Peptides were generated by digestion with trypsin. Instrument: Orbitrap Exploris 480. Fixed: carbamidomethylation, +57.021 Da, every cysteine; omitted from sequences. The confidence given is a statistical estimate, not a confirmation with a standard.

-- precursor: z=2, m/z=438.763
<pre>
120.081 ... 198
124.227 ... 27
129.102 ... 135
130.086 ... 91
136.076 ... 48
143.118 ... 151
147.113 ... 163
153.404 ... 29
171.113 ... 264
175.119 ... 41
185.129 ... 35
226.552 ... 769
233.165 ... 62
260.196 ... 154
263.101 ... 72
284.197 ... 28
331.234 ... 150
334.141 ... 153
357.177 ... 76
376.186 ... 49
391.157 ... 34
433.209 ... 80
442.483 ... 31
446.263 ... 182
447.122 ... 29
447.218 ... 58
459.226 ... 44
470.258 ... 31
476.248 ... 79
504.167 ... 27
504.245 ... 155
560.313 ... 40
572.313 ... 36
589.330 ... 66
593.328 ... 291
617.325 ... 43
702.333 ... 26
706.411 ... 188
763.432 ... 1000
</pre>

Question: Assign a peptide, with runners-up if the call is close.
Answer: IGLFDALK
Match probability: 99%

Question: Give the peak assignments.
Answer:
* 763.432 = y7
* 593.328 = y5
* 171.113 = b2
* 120.081 = immonium F
* 706.411 = y6
* 446.263 = y4
* 147.113 = y1
* 260.196 = y2
* 334.141 = int FDA
* 143.118 = a2
* 331.234 = y3
* 129.102 = y1-H2O
* 130.086 = y1-NH3
* 433.209 = int GLFD
* 263.101 = int FD
* 589.330 = a6
* 376.186 = int LFD
* 617.325 = b6
* 185.129 = int AL
* 284.197 = b3

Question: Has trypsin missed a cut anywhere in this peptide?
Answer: Missed sites: 0.